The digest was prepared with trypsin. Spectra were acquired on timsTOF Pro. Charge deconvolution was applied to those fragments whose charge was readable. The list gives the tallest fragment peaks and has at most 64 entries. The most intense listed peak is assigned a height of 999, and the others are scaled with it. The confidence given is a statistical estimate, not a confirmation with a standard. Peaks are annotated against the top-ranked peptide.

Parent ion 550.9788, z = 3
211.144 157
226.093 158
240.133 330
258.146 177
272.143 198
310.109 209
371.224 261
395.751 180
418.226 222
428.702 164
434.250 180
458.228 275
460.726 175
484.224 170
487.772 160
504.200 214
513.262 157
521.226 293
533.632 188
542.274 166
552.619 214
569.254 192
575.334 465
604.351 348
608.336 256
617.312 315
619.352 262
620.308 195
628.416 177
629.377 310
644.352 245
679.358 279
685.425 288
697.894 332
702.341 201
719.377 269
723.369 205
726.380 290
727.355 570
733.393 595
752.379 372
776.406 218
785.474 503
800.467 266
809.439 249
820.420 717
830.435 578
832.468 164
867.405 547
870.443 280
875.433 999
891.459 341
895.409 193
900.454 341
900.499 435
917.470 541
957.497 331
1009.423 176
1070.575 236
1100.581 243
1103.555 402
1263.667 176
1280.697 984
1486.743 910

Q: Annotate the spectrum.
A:
240.133: b2-H2O
258.146: b2
371.224: b3
418.226: y4
644.352: y6-H2O
733.393: y7
870.443: y8
957.497: y9
1070.575: y10
1263.667: y12-NH3
1280.697: y12

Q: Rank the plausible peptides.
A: EKIPIISHAMLVGDK
Match probability: 0.99

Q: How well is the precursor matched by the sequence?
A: Referenced to the computed m/z of 550.9798, the error is -1.7 ppm.

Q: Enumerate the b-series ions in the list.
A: b2 and b3.

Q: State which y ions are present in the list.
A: y4, y7, y8, y9, y10 and y12.